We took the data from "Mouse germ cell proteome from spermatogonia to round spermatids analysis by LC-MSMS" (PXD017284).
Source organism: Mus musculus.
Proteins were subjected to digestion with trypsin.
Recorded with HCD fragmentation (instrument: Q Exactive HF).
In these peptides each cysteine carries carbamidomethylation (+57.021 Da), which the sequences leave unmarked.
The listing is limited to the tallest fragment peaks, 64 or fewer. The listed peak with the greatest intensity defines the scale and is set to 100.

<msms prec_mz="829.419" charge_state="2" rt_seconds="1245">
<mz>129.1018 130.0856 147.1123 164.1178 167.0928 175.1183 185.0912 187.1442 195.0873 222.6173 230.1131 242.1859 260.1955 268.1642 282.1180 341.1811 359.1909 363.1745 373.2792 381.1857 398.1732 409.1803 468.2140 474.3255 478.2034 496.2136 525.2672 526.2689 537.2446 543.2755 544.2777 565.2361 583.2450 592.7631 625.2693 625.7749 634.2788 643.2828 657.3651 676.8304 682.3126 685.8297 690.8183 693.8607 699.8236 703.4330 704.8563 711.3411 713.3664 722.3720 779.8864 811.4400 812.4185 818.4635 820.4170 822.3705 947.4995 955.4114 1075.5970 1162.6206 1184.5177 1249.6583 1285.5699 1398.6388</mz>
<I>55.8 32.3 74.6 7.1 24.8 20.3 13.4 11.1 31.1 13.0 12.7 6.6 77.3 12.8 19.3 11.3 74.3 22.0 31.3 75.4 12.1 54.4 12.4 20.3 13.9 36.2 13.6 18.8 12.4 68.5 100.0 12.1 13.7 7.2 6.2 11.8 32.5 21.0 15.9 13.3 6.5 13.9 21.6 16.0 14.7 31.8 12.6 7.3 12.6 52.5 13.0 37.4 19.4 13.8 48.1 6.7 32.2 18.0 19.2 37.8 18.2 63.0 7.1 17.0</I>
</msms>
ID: VDGHSSKEDTQTLLK, 0.99
Molecular formula: C69H116N20O27
Bond coverage: 13 of 14
Protein match: Eukaryotic translation elongation factor 1 epsilon-1 (Eef1e1, Q9D1M4)
Position in protein: 82-96
Species: Mus musculus
Observed mass: 1656.823 Da
Identified fragments: 129.1018 is y1-H2O, 130.0856 is y1-NH3, 147.1123 is y1, 167.0928 is GH-CO internal, 195.0873 is GH internal, 230.1131 is TQ internal, 242.1859 is y2-H2O, 260.1955 is y2, 282.1180 is GHS internal, 373.2792 is y3, 381.1857 is a4, 409.1803 is b4, 474.3255 is y4, 478.2034 is b9²⁺, 496.2136 is b5, 565.2361 is b6-H2O, 583.2450 is b6, 592.7631 is b11²⁺, 634.2788 is b12-H2O²⁺, 643.2828 is b12²⁺, 690.8183 is b13-H2O²⁺, 693.8607 is y12²⁺, 699.8236 is b13²⁺, 703.4330 is y6, 711.3411 is b7, 713.3664 is y13-H2O²⁺, 722.3720 is y13²⁺, 779.8864 is y14²⁺, 818.4635 is y7, 820.4170 is prec-H2O²⁺, 822.3705 is b8-H2O, 947.4995 is y8, 955.4114 is b9, 1075.5970 is y9, 1162.6206 is y10, 1184.5177 is b11, 1249.6583 is y11, 1285.5699 is b12, 1398.6388 is b13